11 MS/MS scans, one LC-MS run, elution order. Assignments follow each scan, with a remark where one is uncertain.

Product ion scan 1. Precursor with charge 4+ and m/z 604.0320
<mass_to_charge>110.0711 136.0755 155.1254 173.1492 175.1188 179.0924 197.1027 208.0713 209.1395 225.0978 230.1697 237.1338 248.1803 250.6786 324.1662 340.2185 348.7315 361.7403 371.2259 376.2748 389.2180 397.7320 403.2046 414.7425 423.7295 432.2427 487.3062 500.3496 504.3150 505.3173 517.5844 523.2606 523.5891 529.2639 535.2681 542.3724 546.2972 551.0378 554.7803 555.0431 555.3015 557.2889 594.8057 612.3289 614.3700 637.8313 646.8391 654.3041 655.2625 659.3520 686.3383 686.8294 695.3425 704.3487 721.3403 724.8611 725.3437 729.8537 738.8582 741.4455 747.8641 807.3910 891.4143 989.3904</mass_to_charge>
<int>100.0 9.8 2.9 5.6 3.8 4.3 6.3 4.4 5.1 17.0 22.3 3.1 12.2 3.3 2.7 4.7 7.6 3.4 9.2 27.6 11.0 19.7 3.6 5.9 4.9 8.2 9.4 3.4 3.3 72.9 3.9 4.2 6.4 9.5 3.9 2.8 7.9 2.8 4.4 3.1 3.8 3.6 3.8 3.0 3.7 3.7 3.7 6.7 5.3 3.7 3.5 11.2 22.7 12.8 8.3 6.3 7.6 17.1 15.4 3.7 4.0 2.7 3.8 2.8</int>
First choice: (+229.16)-RRHDS(+79.97)VENSDS(+79.97)HVEK(+229.16)
Confidence in the match: 70%
Also possible: (+229.16)-RRHDS(+79.97)VENS(+79.97)DSHVEK(+229.16) [15%]; (+229.16)-RRHDSVENS(+79.97)DS(+79.97)HVEK(+229.16) [10%]
Localization is not certain.
Protein: Ubiquitin carboxyl-terminal hydrolase 42 (USP42, Q9H9J4) | Neutral mass: 2412.099 Da
Peaks accounted for for the first candidate: 110.0711 (immonium H), 505.3173 (y2), 376.2748 (y1), 230.1697 (cleaved tag), 397.7320 (b4^2), 704.3487 (b10-H3PO4^2), 389.2180 (b4-NH3^2), 487.3062 (y2-H2O), 371.2259 (y4^2), 432.2427 (b5-H3PO4^2), 546.2972 (b7-H3PO4^2), 209.1395 (int. HV-CO), 340.2185 (b3^2), 891.4143 (y5-NH3), 741.4455 (y4), 646.8391 (b9-H3PO4^2), 237.1338 (int. HV), 542.3724 (b2)

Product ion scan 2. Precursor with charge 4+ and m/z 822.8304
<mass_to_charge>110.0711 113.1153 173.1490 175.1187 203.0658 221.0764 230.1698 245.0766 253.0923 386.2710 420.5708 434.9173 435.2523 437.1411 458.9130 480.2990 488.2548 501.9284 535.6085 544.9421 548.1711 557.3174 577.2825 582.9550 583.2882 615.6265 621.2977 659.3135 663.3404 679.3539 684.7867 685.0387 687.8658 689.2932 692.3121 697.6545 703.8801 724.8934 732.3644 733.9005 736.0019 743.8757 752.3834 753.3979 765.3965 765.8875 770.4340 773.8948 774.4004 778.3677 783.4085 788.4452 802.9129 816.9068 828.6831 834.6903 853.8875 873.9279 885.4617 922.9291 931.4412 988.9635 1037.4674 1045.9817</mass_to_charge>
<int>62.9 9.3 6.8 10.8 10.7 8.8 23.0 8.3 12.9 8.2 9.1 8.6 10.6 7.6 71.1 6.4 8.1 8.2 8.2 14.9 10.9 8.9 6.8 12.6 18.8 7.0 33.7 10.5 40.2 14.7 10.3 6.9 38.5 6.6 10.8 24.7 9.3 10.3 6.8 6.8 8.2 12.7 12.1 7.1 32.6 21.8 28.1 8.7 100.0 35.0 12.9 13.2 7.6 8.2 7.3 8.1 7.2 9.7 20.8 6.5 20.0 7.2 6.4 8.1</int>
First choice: (+229.16)-EEK(+229.16)REEDEENDNDNES(+79.97)DHDEADS
Confidence in the match: 85%
Also possible: none of these [15%]
Mods: a TMT 6/10/11-plex tag on the N-terminus, a TMT 6/10/11-plex tag on K3 and phosphorylation on S16 | Protein: Chromatin accessibility complex protein 1 (CHRAC1, Q9NRG0) | Neutral mass: 3287.292 Da
Peaks accounted for: 458.9130 (b7^3), 110.0711 (immonium H), 687.8658 (b7^2), 621.2977 (b11^3), 697.6545 (b13^3), 230.1698 (cleaved tag), 931.4412 (b11^2), 583.2882 (b10^3 M+1), 544.9421 (b9^3), 679.3539 (b7-NH3^2), 253.0923 (int. DH), 743.8757 (b8-NH3^2), 582.9550 (b10^3), 752.3834 (b8^2), 203.0658 (y2-H2O), 659.3135 (b12^3), 873.9279 (b10^2), 420.5708 (b6^3), 557.3174 (b5-NH3^2), 221.0764 (y2), 245.0766 (int. ED), 816.9068 (b9^2), 501.9284 (b8^3), 488.2548 (b2), 1045.9817 (b13^2), 922.9291 (b11-NH3^2), 1037.4674 (b13-NH3^2)

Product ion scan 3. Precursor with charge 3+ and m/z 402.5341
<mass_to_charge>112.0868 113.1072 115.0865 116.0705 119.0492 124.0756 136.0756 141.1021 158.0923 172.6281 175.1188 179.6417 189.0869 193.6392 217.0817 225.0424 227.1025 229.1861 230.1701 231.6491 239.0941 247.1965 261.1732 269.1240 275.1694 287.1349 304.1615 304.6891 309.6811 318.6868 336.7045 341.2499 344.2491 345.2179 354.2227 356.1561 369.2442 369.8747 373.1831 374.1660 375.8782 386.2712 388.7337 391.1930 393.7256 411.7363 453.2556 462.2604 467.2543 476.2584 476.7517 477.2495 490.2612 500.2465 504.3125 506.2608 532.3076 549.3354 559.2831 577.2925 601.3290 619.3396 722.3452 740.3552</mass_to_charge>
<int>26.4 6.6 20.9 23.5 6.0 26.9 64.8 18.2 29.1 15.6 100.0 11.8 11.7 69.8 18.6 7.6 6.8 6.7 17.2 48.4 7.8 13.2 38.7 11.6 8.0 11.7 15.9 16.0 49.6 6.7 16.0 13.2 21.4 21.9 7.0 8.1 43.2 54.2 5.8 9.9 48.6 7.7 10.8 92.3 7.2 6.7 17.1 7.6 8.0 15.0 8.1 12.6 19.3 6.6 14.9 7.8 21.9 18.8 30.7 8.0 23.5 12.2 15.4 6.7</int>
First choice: (+229.16)-RYS(+79.97)VSER
Confidence in the match: 99%
Mods: a TMT 6/10/11-plex tag on the N-terminus and phosphorylation on S3 | Neutral mass: 1204.580 Da
Peaks accounted for: 175.1188 (y1), 391.1930 (y3), 193.6392 (b1^2), 136.0756 (immonium Y), 369.8747 (precursor-H3PO4^3), 309.6811 (b3-H3PO4^2), 559.2831 (y5-H3PO4), 158.0923 (y1-NH3), 112.0868 (immonium R-NH3), 532.3076 (b2-NH3), 490.2612 (y4), 549.3354 (b2), 217.0817 (int. SE), 230.1701 (cleaved tag), 304.1615 (y2), 722.3452 (y6-H3PO4), 189.0869 (int. SE-CO), 287.1349 (y2-NH3), 374.1660 (y3-NH3), 275.1694 (b2^2), 467.2543 (b6-H3PO4^2), 386.2712 (b1), 373.1831 (y3-H2O)

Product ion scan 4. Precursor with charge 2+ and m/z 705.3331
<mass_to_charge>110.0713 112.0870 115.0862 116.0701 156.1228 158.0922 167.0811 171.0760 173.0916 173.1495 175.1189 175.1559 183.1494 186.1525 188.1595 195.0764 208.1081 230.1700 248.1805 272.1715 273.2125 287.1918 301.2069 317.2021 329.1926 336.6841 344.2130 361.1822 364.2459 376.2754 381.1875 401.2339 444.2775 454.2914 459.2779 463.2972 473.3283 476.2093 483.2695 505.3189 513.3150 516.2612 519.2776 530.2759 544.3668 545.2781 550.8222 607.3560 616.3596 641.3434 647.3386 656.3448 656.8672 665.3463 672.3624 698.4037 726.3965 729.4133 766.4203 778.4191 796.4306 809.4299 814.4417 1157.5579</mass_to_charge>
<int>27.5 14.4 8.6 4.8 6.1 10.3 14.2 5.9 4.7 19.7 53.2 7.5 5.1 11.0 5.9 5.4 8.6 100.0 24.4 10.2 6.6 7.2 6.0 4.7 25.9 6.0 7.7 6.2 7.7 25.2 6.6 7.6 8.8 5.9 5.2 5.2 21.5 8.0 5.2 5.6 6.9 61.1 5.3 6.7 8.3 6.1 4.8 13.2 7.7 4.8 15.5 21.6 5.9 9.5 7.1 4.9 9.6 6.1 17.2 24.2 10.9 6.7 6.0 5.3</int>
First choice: (+229.16)-GNDPLTSS(+79.97)PGR
Confidence in the match: 65%
Also possible: (+229.16)-GNDPLT(+79.97)SSPGR [20%]; (+229.16)-GNDPLTS(+79.97)SPGR [10%]
Localization is not certain.
Protein: DNA replication licensing factor MCM2 (MCM2, P49736) | Neutral mass: 1408.652 Da
Peaks accounted for for the first candidate: 230.1700 (cleaved tag), 516.2612 (b3), 175.1189 (y1), 329.1926 (y3), 656.3448 (precursor-H3PO4^2), 112.0870 (immonium R-NH3), 796.4306 (y8-H3PO4), 158.0922 (y1-NH3), 726.3965 (b5), 401.2339 (b2), 287.1918 (b1), 809.4299 (b6-H2O), 698.4037 (a5)

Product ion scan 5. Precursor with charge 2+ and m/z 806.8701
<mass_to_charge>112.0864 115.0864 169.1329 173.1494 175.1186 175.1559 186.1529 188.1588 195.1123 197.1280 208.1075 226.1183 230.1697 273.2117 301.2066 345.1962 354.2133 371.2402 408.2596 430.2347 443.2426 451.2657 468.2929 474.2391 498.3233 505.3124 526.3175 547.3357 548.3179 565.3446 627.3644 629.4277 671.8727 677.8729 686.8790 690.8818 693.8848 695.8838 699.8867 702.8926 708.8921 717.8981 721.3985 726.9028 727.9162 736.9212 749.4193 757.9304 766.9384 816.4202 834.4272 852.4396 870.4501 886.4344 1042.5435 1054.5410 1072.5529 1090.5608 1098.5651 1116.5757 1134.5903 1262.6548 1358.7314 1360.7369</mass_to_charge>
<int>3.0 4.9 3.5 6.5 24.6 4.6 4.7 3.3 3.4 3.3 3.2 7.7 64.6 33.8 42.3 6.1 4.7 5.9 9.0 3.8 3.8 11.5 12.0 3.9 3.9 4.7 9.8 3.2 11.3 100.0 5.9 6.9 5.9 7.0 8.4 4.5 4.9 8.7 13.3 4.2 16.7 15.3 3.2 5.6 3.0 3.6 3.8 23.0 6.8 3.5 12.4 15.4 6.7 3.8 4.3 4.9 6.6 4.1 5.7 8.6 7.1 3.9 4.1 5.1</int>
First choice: (+229.16)-APQTS(+79.97)SS(+79.97)PPPVR
Confidence in the match: 80%
Also possible: (+229.16)-APQTS(+79.97)S(+79.97)SPPPVR [10%]
Localization is not certain.
Protein: Serine/arginine repetitive matrix protein 1 (SRRM1, Q8IYB3) | Neutral mass: 1611.726 Da
Peaks accounted for for the first candidate: 565.3446 (y5), 230.1697 (cleaved tag), 301.2066 (b1), 273.2117 (a1), 175.1186 (y1), 468.2929 (y4), 451.2657 (y4-NH3), 548.3179 (y5-NH3), 526.3175 (b3), 226.1183 (int. PQ), 371.2402 (y3), 627.3644 (b4), 354.2133 (y3-NH3), 498.3233 (a3), 169.1329 (int. PV-CO), 195.1123 (int. PP), 197.1280 (int. PV), 721.3985 (y7-H3PO4), 112.0864 (immonium R-NH3)

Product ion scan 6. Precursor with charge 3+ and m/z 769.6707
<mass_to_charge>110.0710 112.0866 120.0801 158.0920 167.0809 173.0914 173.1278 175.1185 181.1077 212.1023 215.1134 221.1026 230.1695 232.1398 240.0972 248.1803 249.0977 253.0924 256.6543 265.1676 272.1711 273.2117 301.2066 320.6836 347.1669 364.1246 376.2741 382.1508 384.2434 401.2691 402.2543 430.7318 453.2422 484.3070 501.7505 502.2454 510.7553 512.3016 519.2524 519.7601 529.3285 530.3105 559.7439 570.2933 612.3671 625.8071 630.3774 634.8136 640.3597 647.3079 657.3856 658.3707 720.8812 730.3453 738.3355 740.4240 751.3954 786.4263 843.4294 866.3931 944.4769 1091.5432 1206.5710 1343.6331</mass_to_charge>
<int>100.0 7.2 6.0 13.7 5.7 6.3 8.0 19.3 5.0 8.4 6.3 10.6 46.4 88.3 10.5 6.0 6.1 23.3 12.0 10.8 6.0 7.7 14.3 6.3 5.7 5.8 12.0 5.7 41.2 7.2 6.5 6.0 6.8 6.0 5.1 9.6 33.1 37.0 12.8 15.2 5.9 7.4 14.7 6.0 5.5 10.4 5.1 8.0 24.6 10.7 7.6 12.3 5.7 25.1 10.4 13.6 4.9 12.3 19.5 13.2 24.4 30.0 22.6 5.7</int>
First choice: (+229.16)-AT(+79.97)QQQHDFTLT(+79.97)QTADGR
Confidence in the match: 99%
Mods: a TMT 6/10/11-plex tag on the N-terminus, phosphorylation on T2 and phosphorylation on T11 | Protein: DNA-dependent protein kinase catalytic subunit (PRKDC, P78527) | Neutral mass: 2305.990 Da
Peaks accounted for: 110.0710 (immonium H), 232.1398 (y2), 230.1695 (cleaved tag), 384.2434 (b2-H3PO4), 512.3016 (b3-H3PO4), 510.7553 (b7-H3PO4^2), 1091.5432 (y10-H3PO4), 730.3453 (y7-H3PO4), 640.3597 (b4-H3PO4), 944.4769 (y9-H3PO4), 253.0924 (int. HD), 1206.5710 (y11-H3PO4), 843.4294 (y8-H3PO4), 175.1185 (y1), 559.7439 (b7^2), 301.2066 (b1), 158.0920 (y1-NH3), 866.3931 (b5), 519.2524 (y5), 647.3079 (y6), 738.3355 (b4), 634.8136 (b9-H3PO4^2), 273.2117 (a1), 112.0866 (immonium R-NH3), 453.2422 (b6-H3PO4^2), 173.0914 (int. TA), 215.1134 (y2-NH3), 120.0801 (immonium F), 347.1669 (y3), 1343.6331 (y12-H3PO4)

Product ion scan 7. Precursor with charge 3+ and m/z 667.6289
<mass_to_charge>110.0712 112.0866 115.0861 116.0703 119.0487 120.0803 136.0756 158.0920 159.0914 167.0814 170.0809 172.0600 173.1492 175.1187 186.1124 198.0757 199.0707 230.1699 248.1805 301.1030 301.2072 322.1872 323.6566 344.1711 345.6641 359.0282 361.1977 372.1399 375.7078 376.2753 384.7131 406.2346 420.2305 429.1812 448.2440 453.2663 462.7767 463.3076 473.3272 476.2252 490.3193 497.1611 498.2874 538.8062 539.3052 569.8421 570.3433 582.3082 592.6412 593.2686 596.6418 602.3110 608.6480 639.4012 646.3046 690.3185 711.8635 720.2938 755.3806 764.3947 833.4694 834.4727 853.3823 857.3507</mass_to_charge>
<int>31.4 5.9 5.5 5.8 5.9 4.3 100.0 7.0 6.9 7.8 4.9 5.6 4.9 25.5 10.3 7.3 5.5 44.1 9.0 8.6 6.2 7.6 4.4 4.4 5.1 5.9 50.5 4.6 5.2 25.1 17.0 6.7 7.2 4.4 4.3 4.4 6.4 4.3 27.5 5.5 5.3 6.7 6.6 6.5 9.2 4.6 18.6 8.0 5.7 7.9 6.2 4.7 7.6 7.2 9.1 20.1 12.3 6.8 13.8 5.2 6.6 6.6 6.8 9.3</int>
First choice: (+229.16)-AM(+15.99)S(+79.97)EVTSLHEDDWR
Confidence in the match: 80%
Also possible: (+229.16)-AM(+15.99)SEVTS(+79.97)LHEDDWR [10%]; (+229.16)-AM(+15.99)SEVT(+79.97)SLHEDDWR [5%]
Localization is not certain.
Protein: Lipolysis-stimulated lipoprotein receptor (LSR, Q86X29) | Neutral mass: 1999.865 Da
Peaks accounted for for the first candidate: 361.1977 (y2), 230.1699 (cleaved tag), 110.0712 (immonium H), 175.1187 (y1), 857.3507 (y6), 646.3046 (b4-H3PO4), 158.0920 (y1-NH3), 159.0914 (immonium W), 720.2938 (y5), 497.1611 (int. S(+79.97)EVT), 301.2072 (b1), 112.0866 (immonium R-NH3), 476.2252 (y3), 429.1812 (y6^2), 344.1711 (y2-NH3), 448.2440 (b2)

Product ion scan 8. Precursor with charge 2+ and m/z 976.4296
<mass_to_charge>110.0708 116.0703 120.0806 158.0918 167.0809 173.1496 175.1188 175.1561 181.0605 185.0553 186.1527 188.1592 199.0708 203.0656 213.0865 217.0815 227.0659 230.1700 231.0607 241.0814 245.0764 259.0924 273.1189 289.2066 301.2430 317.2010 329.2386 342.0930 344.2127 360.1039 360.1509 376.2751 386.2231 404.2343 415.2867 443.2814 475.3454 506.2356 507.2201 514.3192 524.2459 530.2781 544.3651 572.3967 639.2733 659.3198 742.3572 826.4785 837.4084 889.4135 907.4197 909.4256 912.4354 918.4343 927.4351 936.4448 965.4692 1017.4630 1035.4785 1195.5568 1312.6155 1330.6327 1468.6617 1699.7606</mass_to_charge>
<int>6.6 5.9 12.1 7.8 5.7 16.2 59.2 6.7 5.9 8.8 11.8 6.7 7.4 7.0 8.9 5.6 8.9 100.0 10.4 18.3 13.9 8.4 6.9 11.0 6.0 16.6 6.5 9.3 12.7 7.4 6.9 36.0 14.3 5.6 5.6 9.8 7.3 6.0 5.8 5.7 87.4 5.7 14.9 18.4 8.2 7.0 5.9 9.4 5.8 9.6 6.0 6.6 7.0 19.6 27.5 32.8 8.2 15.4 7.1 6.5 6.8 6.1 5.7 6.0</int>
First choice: (+229.16)-SSGS(+79.97)ETEQVVDFSDR
Confidence in the match: 70%
Also possible: (+229.16)-SS(+79.97)GSETEQVVDFSDR [25%]
Localization is not certain.
Protein: Histone acetyltransferase KAT7 (KAT7, O95251) | Neutral mass: 1950.845 Da
Peaks accounted for for the first candidate: 230.1700 (cleaved tag), 524.2459 (y4), 175.1188 (y1), 927.4351 (precursor-H3PO4^2), 317.2010 (b1), 1017.4630 (b8-H3PO4), 386.2231 (b2-H2O), 120.0806 (immonium F), 289.2066 (a1), 889.4135 (b7-H3PO4), 965.4692 (y8), 639.2733 (y5), 158.0918 (y1-NH3), 659.3198 (b5-H3PO4), 360.1509 (y3-NH3), 273.1189 (y2-NH3), 1195.5568 (y10), 1330.6327 (b11-H3PO4), 506.2356 (y4-H2O), 837.4084 (y7), 507.2201 (y4-NH3), 530.2781 (b4-H3PO4), 404.2343 (b2)

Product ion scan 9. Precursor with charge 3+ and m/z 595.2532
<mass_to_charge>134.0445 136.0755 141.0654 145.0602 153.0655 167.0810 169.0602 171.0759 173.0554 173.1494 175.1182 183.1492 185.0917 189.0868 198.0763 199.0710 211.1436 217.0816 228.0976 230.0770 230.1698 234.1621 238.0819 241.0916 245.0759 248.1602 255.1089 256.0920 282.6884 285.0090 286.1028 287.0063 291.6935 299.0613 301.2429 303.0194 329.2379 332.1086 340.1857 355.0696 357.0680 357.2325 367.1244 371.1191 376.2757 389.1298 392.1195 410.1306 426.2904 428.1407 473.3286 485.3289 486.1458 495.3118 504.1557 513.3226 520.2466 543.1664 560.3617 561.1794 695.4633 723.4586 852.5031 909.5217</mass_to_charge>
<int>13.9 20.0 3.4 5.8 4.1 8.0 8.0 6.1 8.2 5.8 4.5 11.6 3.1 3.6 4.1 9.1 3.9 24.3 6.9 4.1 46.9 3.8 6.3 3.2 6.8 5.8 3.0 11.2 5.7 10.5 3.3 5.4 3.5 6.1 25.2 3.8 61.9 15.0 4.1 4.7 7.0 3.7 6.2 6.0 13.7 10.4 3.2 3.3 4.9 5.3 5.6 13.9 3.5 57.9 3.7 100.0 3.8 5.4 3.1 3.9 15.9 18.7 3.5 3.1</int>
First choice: (+229.16)-VPSPLEGSEGDGDT(+79.97)D
Confidence in the match: 90%
Also possible: (+229.16)-VPSPLEGS(+79.97)EGDGDTD [5%]
Localization is not certain.
Mods: a TMT 6/10/11-plex tag on the N-terminus and phosphorylation on T14 | Protein: Pseudouridylate synthase 1 homolog (PUS1, Q9Y606) | Neutral mass: 1782.738 Da
Peaks accounted for for the first candidate: 513.3226 (b3), 329.2379 (b1), 495.3118 (b3-H2O), 230.1698 (cleaved tag), 301.2429 (a1), 217.0816 (y2-H3PO4), 723.4586 (b5), 695.4633 (a5), 332.1086 (y3-H3PO4), 485.3289 (a3), 134.0445 (y1), 183.1492 (int. PL-CO), 389.1298 (y4-H3PO4), 173.0554 (int. GD), 167.0810 (int. PS-H2O), 145.0602 (int. GS), 426.2904 (b2), 340.1857 (int. PLE), 230.0770 (int. GDG), 561.1794 (y6-H3PO4), 211.1436 (int. PL), 504.1557 (y5-H3PO4), 852.5031 (b6), 185.0917 (int. PS), 909.5217 (b7)

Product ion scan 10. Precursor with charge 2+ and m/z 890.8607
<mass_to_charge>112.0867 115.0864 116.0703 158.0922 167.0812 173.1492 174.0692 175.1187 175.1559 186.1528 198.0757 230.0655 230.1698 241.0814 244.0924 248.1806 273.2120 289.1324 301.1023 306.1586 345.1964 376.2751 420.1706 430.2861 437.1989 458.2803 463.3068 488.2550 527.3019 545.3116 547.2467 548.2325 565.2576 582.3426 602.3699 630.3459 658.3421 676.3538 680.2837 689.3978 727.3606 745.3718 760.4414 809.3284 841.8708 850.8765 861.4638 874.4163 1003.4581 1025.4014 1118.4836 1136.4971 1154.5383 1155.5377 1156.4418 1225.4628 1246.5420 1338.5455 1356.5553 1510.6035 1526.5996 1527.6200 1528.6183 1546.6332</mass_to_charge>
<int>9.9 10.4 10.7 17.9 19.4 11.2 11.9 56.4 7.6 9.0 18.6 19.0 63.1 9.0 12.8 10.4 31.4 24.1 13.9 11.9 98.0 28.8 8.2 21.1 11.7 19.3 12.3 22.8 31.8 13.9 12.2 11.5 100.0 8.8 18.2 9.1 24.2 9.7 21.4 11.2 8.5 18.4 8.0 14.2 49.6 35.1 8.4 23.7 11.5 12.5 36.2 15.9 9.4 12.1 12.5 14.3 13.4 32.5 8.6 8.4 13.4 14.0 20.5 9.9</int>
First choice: (+229.16)-DLS(+79.97)MSEEDQMMR
Confidence in the match: 75%
Also possible: (+229.16)-DLSMS(+79.97)EEDQMMR [25%]
Localization is not certain.
Protein: E3 ubiquitin-protein ligase HUWE1 (HUWE1, Q7Z6Z7) | Neutral mass: 1779.707 Da
Peaks accounted for for the first candidate: 565.2576 (y4), 345.1964 (b1), 230.1698 (cleaved tag), 175.1187 (y1), 841.8708 (precursor-H3PO4^2), 1118.4836 (b8-H3PO4), 1338.5455 (y11-H3PO4), 527.3019 (b3-H3PO4), 658.3421 (b4-H3PO4), 289.1324 (y2-NH3), 874.4163 (b6-H3PO4), 680.2837 (y5), 430.2861 (a2), 458.2803 (b2), 745.3718 (b5-H3PO4), 158.0922 (y1-NH3), 1225.4628 (y10-H3PO4), 809.3284 (y6), 1246.5420 (b9-H3PO4), 244.0924 (int. DQ), 1025.4014 (y8), 1156.4418 (y9), 547.2467 (y4-H2O), 306.1586 (y2), 437.1989 (y3), 548.2325 (y4-NH3), 1003.4581 (b7-H3PO4), 112.0867 (immonium R-NH3), 420.1706 (y3-NH3)

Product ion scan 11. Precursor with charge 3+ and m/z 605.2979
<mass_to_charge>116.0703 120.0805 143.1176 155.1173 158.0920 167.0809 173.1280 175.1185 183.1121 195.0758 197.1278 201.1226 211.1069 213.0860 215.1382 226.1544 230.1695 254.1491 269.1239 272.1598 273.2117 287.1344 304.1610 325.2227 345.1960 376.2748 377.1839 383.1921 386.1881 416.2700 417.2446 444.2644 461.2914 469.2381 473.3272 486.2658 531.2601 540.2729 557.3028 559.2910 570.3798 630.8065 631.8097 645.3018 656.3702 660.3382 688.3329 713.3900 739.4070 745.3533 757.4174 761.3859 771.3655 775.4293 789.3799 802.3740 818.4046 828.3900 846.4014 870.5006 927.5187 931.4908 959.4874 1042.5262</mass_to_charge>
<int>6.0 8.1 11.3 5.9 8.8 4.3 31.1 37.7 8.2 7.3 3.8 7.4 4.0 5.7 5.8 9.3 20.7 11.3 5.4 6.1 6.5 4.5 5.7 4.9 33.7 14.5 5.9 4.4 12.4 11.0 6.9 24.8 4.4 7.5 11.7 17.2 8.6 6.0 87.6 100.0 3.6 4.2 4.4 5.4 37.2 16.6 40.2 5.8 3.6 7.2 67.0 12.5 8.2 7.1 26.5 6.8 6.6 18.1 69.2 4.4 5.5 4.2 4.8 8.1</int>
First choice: (+229.16)-DVDETGITVAS(+79.97)LER
Confidence in the match: 99%
Mods: a TMT 6/10/11-plex tag on the N-terminus and phosphorylation on S11 | Protein: Zinc finger CCCH domain-containing protein 15 (ZC3H15, Q8WU90) | Neutral mass: 1812.872 Da
Peaks accounted for: 559.2910 (b3), 557.3028 (y5-H3PO4), 846.4014 (b6), 757.4174 (y7-H3PO4), 688.3329 (b4), 175.1185 (y1), 656.3702 (y6-H3PO4), 345.1960 (b1), 173.1280 (int. TV-CO), 789.3799 (b5), 444.2644 (b2), 230.1695 (cleaved tag), 828.3900 (b6-H2O), 486.2658 (y4-H3PO4), 660.3382 (a4), 761.3859 (a5), 254.1491 (int. TGI-H2O), 416.2700 (a2), 158.0920 (y1-NH3), 771.3655 (b5-H2O), 183.1121 (int. TV-H2O), 1042.5262 (b8-H2O), 201.1226 (int. TV), 417.2446 (y3), 818.4046 (a6), 272.1598 (int. TGI), 215.1382 (int. IT), 304.1610 (y2), 927.5187 (y9-H3PO4), 959.4874 (b7), 287.1344 (y2-NH3), 870.5006 (y8-H3PO4), 931.4908 (a7), 197.1278 (int. IT-H2O)

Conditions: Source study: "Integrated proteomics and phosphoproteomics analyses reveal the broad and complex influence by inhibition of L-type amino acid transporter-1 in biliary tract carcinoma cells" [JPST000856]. The sample comes from Homo sapiens. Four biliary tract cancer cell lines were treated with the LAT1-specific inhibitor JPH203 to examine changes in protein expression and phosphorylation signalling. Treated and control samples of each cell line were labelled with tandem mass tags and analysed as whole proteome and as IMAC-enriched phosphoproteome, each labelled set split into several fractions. Sample details: strain: KKU-055; material: biliary tract cancer cells; extract: IMAC phosphopeptide enrichment. enzyme=trypsin. The mass spectrometer used for acquisition was Q Exactive.